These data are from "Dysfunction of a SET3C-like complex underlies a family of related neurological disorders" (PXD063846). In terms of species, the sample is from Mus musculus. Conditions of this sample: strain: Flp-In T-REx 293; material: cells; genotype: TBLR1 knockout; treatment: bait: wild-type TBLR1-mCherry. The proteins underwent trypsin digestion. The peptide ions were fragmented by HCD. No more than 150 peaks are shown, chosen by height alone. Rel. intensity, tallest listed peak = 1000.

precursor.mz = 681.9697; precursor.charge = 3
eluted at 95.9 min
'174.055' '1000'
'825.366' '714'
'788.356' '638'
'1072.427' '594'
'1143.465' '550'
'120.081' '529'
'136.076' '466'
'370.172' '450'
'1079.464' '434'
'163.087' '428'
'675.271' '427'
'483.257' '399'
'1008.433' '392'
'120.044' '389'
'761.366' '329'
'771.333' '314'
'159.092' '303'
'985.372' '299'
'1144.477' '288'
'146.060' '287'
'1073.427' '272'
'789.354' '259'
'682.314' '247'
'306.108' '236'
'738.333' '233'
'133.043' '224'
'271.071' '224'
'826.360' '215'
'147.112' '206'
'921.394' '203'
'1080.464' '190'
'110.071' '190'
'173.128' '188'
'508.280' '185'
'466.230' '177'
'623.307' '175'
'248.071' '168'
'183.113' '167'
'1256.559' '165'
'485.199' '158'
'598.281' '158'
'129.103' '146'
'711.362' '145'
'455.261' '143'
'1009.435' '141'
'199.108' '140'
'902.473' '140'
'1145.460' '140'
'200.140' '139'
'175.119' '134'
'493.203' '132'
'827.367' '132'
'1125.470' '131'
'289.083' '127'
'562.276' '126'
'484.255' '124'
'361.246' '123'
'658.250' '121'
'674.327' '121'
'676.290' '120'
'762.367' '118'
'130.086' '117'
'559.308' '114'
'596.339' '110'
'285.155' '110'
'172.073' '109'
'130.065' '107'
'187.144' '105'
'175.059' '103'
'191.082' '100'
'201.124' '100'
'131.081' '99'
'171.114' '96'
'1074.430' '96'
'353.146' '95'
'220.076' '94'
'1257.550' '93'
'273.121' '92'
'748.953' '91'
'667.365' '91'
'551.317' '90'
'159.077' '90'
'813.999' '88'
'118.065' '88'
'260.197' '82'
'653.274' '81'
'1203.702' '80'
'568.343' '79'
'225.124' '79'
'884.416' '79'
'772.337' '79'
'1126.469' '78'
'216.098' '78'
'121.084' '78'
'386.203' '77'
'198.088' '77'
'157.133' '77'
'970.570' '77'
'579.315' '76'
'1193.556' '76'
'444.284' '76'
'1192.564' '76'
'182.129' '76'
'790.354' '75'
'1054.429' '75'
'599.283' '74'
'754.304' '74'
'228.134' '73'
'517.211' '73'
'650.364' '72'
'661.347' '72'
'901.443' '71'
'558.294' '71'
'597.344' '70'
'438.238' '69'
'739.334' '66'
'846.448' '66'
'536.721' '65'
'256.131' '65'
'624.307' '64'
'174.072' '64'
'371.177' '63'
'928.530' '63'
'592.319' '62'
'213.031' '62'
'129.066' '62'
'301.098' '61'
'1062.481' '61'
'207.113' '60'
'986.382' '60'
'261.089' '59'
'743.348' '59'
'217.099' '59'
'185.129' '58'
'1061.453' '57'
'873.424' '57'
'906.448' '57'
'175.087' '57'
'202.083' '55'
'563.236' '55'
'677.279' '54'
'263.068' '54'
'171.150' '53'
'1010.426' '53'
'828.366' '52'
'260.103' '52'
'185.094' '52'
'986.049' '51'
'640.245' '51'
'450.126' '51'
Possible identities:
- W(kyn)DPTGNLLASC(cam)SDDM(ox)TLK, 0.90
Modified residues: oxidation to kynurenine on W1, carbamidomethylation on C11 and oxidation on M15
Calculated mass: 2042.8925 Da
Mass error: -2.6 ppm
Matched intensity: 49%
Backbone bonds with an ion: 13 of 17
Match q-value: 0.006
From protein: F-box-like/WD repeat-containing protein TBL1XR1 (Tbl1xr1, Q8BHJ5)
Residues: 357-374
Organism: Mus musculus
Measured neutral mass: 2042.887 Da
Order not fixed by the main ion series: W1-D2, P3-N6
What each peak is: 129.10 y1-H2O, 130.09 y1-NH3, 133.04 imm. C(cam), 147.11 y1, 159.09 imm. W, 163.09 a1, 256.13 int PTG, 260.20 y2, 273.12 int TGN, 285.16 int GNL, 306.11 b2, 361.25 y3, 370.17 int PTGN, 371.18 int PTGN isotope, 386.20 int TGNL, 444.28 y4-CH4SO, 450.13 int SC(cam)SD, 483.26 int PTGNL, 493.20 y8²⁺, 508.28 y4, 536.72 y9²⁺, 559.31 y5-CH4SO, 563.24 y10-H2O²⁺, 596.34 int PTGNLL, 597.34 int PTGNLL isotope, 623.31 y5, 624.31 y5 isotope, 658.25 b6-NH3, 675.27 b6, 676.29 parent-NH3³⁺, 738.33 y6, 739.33 y6 isotope, 761.37 y7-CH4SO, 762.37 y7-CH4SO isotope, 771.33 b7-NH3, 772.34 b7-NH3 isotope, 788.36 b7, 789.35 b7 isotope, 790.35 b7 2nd isotope, 825.37 y7, 884.42 b8-NH3, 901.44 b8, 921.39 y8-CH4SO, 1008.43 y9-CH4SO, 1009.44 y9-CH4SO isotope, 1072.43 y9, 1073.43 y9 isotope, 1074.43 y9 2nd isotope, 1079.46 y10-CH4SO, 1080.46 y10-CH4SO isotope, 1143.47 y10, 1144.48 y10 isotope, 1256.56 y11